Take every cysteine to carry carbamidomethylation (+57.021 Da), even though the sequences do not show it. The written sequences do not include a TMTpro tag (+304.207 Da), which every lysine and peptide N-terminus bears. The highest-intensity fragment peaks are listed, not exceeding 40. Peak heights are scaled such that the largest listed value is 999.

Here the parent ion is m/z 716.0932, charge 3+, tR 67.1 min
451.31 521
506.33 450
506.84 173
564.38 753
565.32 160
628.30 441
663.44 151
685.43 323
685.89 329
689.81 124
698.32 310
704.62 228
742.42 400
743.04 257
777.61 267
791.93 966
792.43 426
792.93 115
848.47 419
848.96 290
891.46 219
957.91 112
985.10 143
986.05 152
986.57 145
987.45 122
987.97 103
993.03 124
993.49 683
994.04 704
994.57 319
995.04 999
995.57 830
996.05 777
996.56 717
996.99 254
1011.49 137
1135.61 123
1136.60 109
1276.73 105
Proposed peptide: CKNPFNNVIK
Match confidence: 99%
Elemental formula: C78[13C]21H163N19[15N]6O24S; Cleavages seen: 6 of 9; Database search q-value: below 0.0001; Protein match: Chaperone protein DnaK (dnaK, A0A291QBS4); Taxon: Streptomyces formicae; Measured neutral mass: 2145.258 Da; Residues whose order the peaks leave open: C1-N3, P4-F5
Labelled peaks:
451.31 521 y1
506.33 450 b3 2+
506.84 173 n/a
564.38 753 y2
565.32 160 y2 13C
628.30 441 b5 2+
663.44 151 y3
685.43 323 b6 2+
685.89 329 n/a
689.81 124 n/a
698.32 310 n/a
704.62 228 n/a
742.42 400 b7 2+
743.04 257 n/a
777.61 267 y4
791.93 966 b8 2+
792.43 426 n/a
792.93 115 n/a
848.47 419 b9 2+
848.96 290 n/a
891.46 219 y5
957.91 112 n/a
985.10 143 n/a
986.05 152 n/a
986.57 145 n/a
987.45 122 n/a
987.97 103 n/a
993.03 124 n/a
993.49 683 b3-H2O
994.04 704 n/a
994.57 319 n/a
995.04 999 n/a
995.57 830 n/a
996.05 777 n/a
996.56 717 n/a
996.99 254 n/a
1011.49 137 b3
1135.61 123 y7
1136.60 109 y7 13C
1276.73 105 n/a

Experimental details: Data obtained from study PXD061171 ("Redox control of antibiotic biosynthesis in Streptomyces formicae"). Source species: Streptomyces formicae. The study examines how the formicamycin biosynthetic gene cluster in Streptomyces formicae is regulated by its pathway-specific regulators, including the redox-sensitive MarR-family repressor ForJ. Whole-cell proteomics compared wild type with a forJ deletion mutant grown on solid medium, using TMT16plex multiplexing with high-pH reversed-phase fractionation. Sample conditions: material: whole-cell biomass; medium: SFM agar; time: 5 days growth. Protein digestion was performed with trypsin. The measurements used Orbitrap Eclipse as the mass spectrometer and CID for fragmentation. MS2 resolution: low (0.5 m/z tolerance).